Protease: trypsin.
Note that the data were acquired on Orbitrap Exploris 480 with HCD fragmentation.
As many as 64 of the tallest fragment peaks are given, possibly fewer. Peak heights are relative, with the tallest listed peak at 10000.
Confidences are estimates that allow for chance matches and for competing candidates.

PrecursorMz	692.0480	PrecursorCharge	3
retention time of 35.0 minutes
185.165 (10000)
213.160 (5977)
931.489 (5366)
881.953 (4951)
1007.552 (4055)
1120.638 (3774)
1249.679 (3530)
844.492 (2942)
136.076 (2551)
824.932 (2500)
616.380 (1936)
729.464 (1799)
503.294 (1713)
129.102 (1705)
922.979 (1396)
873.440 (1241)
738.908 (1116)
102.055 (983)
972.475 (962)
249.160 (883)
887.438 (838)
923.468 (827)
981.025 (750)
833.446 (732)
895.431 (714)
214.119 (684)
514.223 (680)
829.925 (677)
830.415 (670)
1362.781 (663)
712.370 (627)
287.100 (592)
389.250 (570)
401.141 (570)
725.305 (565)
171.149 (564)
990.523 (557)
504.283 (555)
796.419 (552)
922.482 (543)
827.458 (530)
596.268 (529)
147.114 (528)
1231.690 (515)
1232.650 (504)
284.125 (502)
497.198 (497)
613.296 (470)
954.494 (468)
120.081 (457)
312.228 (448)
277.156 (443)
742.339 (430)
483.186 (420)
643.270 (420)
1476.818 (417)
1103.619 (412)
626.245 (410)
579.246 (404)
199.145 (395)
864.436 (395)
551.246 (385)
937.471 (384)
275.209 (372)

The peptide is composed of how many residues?
Length: 18 residues.

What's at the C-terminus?
Lysine, symbol K.

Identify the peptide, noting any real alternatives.
IVVNGDNLELYDILNNKK
Estimated probability: 99%

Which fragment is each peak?
147.114 [y1] | 275.209 [y2] | 389.250 [y3] | 503.294 [y4] | 616.380 [y5] | 729.464 [y6] | 844.492 [y7] | 1007.552 [y8] | 504.283 [y8^2] | 1120.638 [y9] | 1249.679 [y10] | 1362.781 [y11] | 1476.818 [y12] | 738.908 [y12^2] | 796.419 [y13^2] | 824.932 [y14^2] | 881.953 [y15^2] | 931.489 [y16^2] | 981.025 [y17^2] | 213.160 [b2] | 312.228 [b3] | 712.370 [b7] | 954.494 [b9] | 129.102 [y1-H2O] | 827.458 [y7-NH3] | 990.523 [y8-NH3] | 1103.619 [y9-NH3] | 1232.650 [y10-NH3] | 873.440 [y15-NH3^2] | 922.482 [y16-H2O^2] | 922.979 [y16-NH3^2] | 937.471 [b9-NH3] | 185.165 [a2] | 171.149 [int. VV-CO] | 199.145 [int. VV] | 214.119 [int. VN] | 249.160 [int. LY-CO] | 277.156 [int. LY] | 287.100 [int. NGD] | 401.141 [int. NGDN] | 102.055 [E immonium] | 136.076 [Y immonium]

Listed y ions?
y1, y2, y3, y4, y5, y6, y7, y8, y9, y10, y11, y12, y13, y14, y15, y16 and y17.